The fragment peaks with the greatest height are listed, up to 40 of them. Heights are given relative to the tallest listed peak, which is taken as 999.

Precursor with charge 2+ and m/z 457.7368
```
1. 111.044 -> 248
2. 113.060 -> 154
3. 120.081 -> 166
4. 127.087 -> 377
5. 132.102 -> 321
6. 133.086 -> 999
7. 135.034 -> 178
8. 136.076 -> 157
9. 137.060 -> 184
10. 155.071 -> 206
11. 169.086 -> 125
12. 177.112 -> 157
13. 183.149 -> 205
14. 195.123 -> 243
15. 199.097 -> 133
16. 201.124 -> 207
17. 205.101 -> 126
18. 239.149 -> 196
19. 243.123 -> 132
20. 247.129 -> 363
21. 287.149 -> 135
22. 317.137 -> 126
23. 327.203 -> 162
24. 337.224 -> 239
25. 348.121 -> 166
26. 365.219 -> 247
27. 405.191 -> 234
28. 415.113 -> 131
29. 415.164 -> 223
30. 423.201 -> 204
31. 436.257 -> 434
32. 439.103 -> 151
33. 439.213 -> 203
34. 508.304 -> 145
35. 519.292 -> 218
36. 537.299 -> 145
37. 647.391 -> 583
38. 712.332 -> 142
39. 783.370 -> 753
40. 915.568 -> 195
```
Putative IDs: {"APGPITMDL": "probable"}
Modifications: none | Calculated mass: 913.4579 Da | Mass error: +1.2 ppm | Backbone bonds with an ion: 4 of 8 | Measured neutral mass: 913.459 Da | Order taken from the database: A1-I5
Peak labels: 132.102 -> y_1, 247.129 -> y_2, 348.121 -> int(TMD), 365.219 -> int(PGPI), 436.257 -> b_5, 519.292 -> b_6-H2O, 537.299 -> b_6, 783.370 -> b_8

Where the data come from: Organism(s): Homo sapiens. Conditions of this sample: material: primary tumor tissue (colon); clinical group: mucinous adenocarcinoma; extract: HLA class I peptides (W6/32 immunoprecipitation). The experiment did not involve protease digestion of the sample. These spectra were measured on Orbitrap Ascend.